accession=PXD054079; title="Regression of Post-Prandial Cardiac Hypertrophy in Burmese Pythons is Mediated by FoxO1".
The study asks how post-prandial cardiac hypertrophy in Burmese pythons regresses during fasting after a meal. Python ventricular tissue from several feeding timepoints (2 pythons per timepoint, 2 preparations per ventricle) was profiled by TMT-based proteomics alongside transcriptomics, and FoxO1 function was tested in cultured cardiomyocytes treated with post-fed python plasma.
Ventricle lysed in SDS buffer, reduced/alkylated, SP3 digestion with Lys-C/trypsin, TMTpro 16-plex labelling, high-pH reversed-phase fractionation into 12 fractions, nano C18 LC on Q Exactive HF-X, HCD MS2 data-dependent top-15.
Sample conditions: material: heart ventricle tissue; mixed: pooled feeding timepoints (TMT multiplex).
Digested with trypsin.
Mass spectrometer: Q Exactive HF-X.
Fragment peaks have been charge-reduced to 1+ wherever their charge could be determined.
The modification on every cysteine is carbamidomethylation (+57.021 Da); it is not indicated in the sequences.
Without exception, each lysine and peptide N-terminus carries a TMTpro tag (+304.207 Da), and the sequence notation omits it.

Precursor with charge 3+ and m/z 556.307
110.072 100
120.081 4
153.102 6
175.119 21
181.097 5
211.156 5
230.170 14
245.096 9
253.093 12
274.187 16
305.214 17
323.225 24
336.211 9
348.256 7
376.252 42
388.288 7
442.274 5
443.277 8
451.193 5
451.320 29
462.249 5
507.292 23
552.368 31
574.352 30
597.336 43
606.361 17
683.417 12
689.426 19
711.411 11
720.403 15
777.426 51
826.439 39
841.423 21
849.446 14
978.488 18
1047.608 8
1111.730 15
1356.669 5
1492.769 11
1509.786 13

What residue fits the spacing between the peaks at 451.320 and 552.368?
With a residue mass of 101.048, threonine (T) matches the gap of 101.048.

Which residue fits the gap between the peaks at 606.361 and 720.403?
The step is 114.042; asparagine (N) has residue mass 114.043 and matches it.

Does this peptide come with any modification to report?
Nope.

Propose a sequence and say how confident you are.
{"AMVNEEHTK": 0.99}

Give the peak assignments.
| m/z | ion |
|---|---|
| 110.07 | H immonium |
| 305.21 | intact tag |
| 336.21 | y3-H2O²⁺ |
| 348.26 | a1 |
| 376.25 | b1 |
| 451.32 | y1 |
| 507.29 | b2 |
| 552.37 | y2 |
| 606.36 | b3 |
| 689.43 | y3 |
| 720.40 | b4 |
| 849.45 | b5 |
| 978.49 | b6 |